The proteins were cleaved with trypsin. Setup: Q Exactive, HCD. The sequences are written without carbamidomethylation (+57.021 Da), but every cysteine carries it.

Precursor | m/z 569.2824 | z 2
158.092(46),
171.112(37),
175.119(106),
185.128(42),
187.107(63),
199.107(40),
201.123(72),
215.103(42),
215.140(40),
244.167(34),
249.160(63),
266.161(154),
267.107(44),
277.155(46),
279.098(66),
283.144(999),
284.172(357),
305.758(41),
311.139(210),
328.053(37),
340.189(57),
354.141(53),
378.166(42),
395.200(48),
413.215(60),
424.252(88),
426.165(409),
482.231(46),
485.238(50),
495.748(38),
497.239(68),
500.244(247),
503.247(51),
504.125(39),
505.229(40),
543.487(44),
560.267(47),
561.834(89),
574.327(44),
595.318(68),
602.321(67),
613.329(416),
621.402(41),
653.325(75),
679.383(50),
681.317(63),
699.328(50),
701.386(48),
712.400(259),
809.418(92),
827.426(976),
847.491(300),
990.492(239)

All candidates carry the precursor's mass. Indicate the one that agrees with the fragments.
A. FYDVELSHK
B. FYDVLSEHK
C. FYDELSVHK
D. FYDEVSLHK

Option B. Matched b and y ion counts: 8 for A, 10 for B, 7 for C and 7 for D.

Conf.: 0.99
What each peak is: [(187.107, "DV-CO internal"), (201.123, "LS internal"), (215.103, "DV internal"), (266.161, "y2-H2O"), (267.107, "EH internal"), (279.098, "YD internal"), (283.144, "a2"), (284.172, "y2"), (311.139, "b2"), (354.141, "SEH internal"), (378.166, "YDV internal"), (395.200, "y3-H2O"), (413.215, "y3"), (426.165, "b3"), (482.231, "y4-H2O"), (495.748, "y8²⁺"), (500.244, "y4"), (595.318, "y5-H2O"), (613.329, "y5"), (712.400, "y6"), (809.418, "y7-H2O"), (827.426, "y7"), (990.492, "y8")]